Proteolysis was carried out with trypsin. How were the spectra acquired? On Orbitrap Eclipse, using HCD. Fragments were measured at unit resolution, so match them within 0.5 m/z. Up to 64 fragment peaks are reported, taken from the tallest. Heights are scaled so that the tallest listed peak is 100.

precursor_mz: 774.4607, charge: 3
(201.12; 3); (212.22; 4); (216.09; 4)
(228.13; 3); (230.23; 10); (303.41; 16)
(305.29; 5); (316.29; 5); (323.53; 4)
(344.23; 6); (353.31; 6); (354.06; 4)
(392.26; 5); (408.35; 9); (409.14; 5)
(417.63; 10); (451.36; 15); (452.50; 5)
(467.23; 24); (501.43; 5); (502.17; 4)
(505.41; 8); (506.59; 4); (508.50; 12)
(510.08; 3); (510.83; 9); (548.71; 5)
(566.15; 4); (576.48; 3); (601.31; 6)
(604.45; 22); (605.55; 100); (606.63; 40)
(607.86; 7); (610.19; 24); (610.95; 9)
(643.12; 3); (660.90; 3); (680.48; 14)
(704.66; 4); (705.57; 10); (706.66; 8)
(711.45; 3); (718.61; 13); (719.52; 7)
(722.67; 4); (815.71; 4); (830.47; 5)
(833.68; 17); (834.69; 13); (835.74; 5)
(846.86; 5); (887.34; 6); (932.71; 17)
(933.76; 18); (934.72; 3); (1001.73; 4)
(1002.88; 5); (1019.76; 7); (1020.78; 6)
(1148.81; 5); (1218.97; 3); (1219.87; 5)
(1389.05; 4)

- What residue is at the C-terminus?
  Residue: lysine (K).

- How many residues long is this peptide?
  A total of 17 residues.

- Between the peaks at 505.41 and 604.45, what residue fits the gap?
  Observed 99.04, residue mass 99.07, matched to valine (V).

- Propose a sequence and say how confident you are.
  [TMTpro]-SLVTQVSQATGVQLPGK[TMTpro]
Estimated probability: 99%

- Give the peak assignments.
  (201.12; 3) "?"; (212.22; 4) "?"; (216.09; 4) "?"
(228.13; 3) "?"; (230.23; 10) "?"; (303.41; 16) "y3 2+"
(305.29; 5) "?"; (316.29; 5) "?"; (323.53; 4) "?"
(344.23; 6) "?"; (353.31; 6) "?"; (354.06; 4) "?"
(392.26; 5) "b1"; (408.35; 9) "?"; (409.14; 5) "?"
(417.63; 10) "b5 2+"; (451.36; 15) "y1"; (452.50; 5) "y1 isotope"
(467.23; 24) "?"; (501.43; 5) "?"; (502.17; 4) "?"
(505.41; 8) "b2"; (506.59; 4) "?"; (508.50; 12) "y2"
(510.08; 3) "?"; (510.83; 9) "?"; (548.71; 5) "?"
(566.15; 4) "?"; (576.48; 3) "a3"; (601.31; 6) "?"
(604.45; 22) "b3"; (605.55; 100) "y3"; (606.63; 40) "y3 isotope"
(607.86; 7) "?"; (610.19; 24) "b9 2+"; (610.95; 9) "?"
(643.12; 3) "?"; (660.90; 3) "?"; (680.48; 14) "?"
(704.66; 4) "?"; (705.57; 10) "b4"; (706.66; 8) "?"
(711.45; 3) "?"; (718.61; 13) "y4"; (719.52; 7) "y4 isotope"
(722.67; 4) "?"; (815.71; 4) "b5-H2O"; (830.47; 5) "?"
(833.68; 17) "b5"; (834.69; 13) "?"; (835.74; 5) "?"
(846.86; 5) "?"; (887.34; 6) "?"; (932.71; 17) "b6"
(933.76; 18) "?"; (934.72; 3) "?"; (1001.73; 4) "b7-H2O"
(1002.88; 5) "y7"; (1019.76; 7) "b7"; (1020.78; 6) "?"
(1148.81; 5) "?"; (1218.97; 3) "b9"; (1219.87; 5) "?"
(1389.05; 4) "?"

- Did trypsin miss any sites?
  No site was missed.